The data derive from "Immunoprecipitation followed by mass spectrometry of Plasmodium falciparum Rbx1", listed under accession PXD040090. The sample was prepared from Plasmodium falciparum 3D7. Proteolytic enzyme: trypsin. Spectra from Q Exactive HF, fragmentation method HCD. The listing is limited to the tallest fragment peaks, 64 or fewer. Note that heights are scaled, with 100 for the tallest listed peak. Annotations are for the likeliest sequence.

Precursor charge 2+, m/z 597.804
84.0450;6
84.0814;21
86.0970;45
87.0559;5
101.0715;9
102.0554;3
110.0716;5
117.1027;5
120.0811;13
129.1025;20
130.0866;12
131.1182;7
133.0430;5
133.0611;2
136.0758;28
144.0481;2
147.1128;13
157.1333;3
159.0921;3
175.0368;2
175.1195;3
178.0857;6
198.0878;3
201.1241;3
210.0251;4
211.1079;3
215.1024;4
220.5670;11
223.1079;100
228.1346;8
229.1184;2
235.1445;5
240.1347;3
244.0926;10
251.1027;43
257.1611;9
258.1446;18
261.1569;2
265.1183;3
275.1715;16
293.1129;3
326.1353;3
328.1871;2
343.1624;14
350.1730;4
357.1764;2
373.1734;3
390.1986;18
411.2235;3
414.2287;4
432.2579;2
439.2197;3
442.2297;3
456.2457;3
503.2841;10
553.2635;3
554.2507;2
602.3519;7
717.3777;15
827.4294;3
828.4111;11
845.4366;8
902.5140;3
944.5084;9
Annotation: 147.1128 [y1 +K], 275.1715 [y2 +Q], 390.1986 [y3 +D], 503.2841 [y4 +I], 602.3519 [y5 +V], 717.3777 [y6 +D], 845.4366 [y7 +Q], 944.5084 [y8 +V], 251.1027 [b2 +SY], 350.1730 [b3 +V], 129.1025 [y1-H2O], 130.0866 [y1-NH3], 257.1611 [y2-H2O], 258.1446 [y2-NH3], 373.1734 [y3-NH3], 827.4294 [y7-H2O], 828.4111 [y7-NH3], 223.1079 [a2], 201.1241 [ID-CO internal], 215.1024 [DV internal], 228.1346 [VQ internal], 229.1184 [ID internal], 244.0926 [QD internal], 328.1871 [DVI internal], 343.1624 [VQD internal], 357.1764 [IDQ internal], 442.2297 [VQDV internal], 456.2457 [QDVI internal], 84.0450 [Q-NH3 immonium], 84.0814 [K-NH3 immonium], 86.0970 [L/I immonium], 101.0715 [Q immonium], 136.0758 [Y immonium]
Putative peptide: SYVQDVIDQK
Estimated probability: 99%
Molecular formula: C52H83N13O19
Matched intensity: 79%
Organism: Plasmodium falciparum
Measured neutral mass: 1193.593 Da
Stretches of unproven order: S1-Y2